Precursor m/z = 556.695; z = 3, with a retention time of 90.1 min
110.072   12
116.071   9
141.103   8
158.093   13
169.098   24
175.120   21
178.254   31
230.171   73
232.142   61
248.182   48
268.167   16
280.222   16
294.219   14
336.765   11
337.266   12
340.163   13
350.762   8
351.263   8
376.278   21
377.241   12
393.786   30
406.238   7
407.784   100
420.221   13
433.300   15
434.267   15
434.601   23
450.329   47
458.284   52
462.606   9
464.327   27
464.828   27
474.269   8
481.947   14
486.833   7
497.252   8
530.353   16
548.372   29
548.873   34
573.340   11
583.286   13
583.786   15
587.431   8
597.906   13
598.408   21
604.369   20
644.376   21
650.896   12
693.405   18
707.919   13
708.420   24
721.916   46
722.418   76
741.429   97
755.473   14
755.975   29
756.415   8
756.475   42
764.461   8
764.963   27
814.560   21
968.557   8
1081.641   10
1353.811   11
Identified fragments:
158.093,y1-NH3
175.120,y1
230.171,whole tag
232.142,y2
268.167,internal-PAV
294.219,b1++
350.762,b2++
407.784,b3++
464.327,b4++
464.828,b4++ iso1
474.269,y4
548.372,b6++
548.873,b6++ iso1
573.340,y5
587.431,b1
597.906,b7++
644.376,y6
741.429,y7
814.560,b3
968.557,y9
1081.641,y10
Peptide candidates:
1. (tmt)-K(tmt)LNIPAVIEGR, almost certain, 99%
PTMs: a TMT 6/10/11-plex tag on the N-terminus and a TMT 6/10/11-plex tag on K1
Elemental formula: C70[13C]8H136N18[15N]2O19
Calculated mass: 1667.0500 Da
Intensity explained: 41%
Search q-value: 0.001
Source protein: ABC3 transporter permease C-terminal domain-containing protein (Dhaf_1694, B8FPS6)
Position in protein: 104-114

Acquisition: The origin of the sample is Desulfitobacterium hafniense DCB-2. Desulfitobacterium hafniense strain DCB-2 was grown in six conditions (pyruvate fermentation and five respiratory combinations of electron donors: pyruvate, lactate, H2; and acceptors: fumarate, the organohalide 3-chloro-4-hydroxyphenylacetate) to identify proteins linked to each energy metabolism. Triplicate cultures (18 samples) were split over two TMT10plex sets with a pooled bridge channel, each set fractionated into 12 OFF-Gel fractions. Sample conditions: strain: DCB-2; material: cells; extract: OFF-Gel peptide fraction; fraction: 11. Digestion enzyme: trypsin. For these measurements the instrument was Orbitrap Fusion Lumos and fragmentation was done by HCD.